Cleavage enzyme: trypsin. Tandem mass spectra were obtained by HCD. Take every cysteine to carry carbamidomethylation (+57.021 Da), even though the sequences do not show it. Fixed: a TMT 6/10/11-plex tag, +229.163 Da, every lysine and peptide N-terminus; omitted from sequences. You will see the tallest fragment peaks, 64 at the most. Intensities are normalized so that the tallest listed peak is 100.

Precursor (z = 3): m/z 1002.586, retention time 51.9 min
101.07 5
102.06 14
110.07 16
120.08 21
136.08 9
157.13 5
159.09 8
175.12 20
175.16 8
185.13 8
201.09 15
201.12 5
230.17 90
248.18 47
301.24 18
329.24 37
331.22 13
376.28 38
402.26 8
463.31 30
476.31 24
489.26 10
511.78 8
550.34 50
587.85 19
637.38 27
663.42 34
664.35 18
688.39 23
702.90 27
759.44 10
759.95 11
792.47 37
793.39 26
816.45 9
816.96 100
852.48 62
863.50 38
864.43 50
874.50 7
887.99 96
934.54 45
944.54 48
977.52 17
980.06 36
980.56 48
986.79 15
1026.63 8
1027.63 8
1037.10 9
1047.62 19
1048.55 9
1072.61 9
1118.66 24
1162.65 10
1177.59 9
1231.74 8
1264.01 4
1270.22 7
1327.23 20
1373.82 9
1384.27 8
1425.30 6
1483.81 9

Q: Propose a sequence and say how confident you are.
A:
1) VFPDKEVMLDAALALAAEISSK [0.99]

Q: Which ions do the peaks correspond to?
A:
102.06  imm(E)
120.08  imm(F)
157.13  int. AL-CO
185.13  int. AL
201.09  int. AE
201.12  int. IS
230.17  tag ion
301.24  a1
329.24  b1
376.28  y1
463.31  y2
476.31  b2
550.34  y3
587.85  b6++
637.38  b7++
663.42  y4
688.39  b4
702.90  b8++
759.44  b9++
759.95  b9++ iso1
792.47  y5
816.96  b10++
852.48  b11++
863.50  y6
887.99  b12++
934.54  y7
944.54  b13++
980.06  b14++
980.56  b14++ iso1
1027.63  b5-H2O
1047.62  y8
1118.66  y9
1231.74  y10
1373.82  y12

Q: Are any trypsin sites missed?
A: Yes, 1; the enzyme did not cut after K5.

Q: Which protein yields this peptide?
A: Delta(3,5)-Delta(2,4)-dienoyl-CoA isomerase, mitochondrial (ECH1, Q13011), residues 246 to 267.